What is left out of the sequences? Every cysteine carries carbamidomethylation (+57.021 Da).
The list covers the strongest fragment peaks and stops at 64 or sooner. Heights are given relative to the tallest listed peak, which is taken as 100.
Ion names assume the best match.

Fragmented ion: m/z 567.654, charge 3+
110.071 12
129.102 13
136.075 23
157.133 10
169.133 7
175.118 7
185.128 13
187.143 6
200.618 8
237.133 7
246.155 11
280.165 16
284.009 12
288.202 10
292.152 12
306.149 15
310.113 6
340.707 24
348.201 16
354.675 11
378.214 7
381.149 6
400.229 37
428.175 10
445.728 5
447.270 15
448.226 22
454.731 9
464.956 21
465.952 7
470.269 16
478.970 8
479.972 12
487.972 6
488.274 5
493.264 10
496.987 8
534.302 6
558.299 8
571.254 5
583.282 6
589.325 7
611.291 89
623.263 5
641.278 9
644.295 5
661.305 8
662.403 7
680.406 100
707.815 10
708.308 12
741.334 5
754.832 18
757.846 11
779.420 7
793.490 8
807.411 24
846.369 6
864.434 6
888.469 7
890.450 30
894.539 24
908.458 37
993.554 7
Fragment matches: 470.27 y4, 680.41 y6, 340.71 y6^2+, 793.49 y7, 894.54 y8, 448.23 b3, 611.29 b4, 306.15 b4^2+, 354.68 b5^2+, 807.41 b6, 908.46 b7, 454.73 b7^2+, 129.10 y1-H2O, 890.45 b7-H2O, 445.73 b7-H2O^2+, 779.42 a6, 237.13 internal-HV, 348.20 internal-PLH, 447.27 internal-PLHV, 534.30 internal-PLHVS, 110.07 Imm-H, 136.08 Imm-Y
Possible identities:
1) RQYYPVTIPLHVSK (firm, 99%)
Elemental formula: C80H125N21O20; Calculated monoisotopic mass: 1699.9410 Da; Protein match: Raftlin (RFTN1, Q14699); Location: 293-306

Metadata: Sample source (organism): Homo sapiens. Spectra were acquired by HCD fragmentation.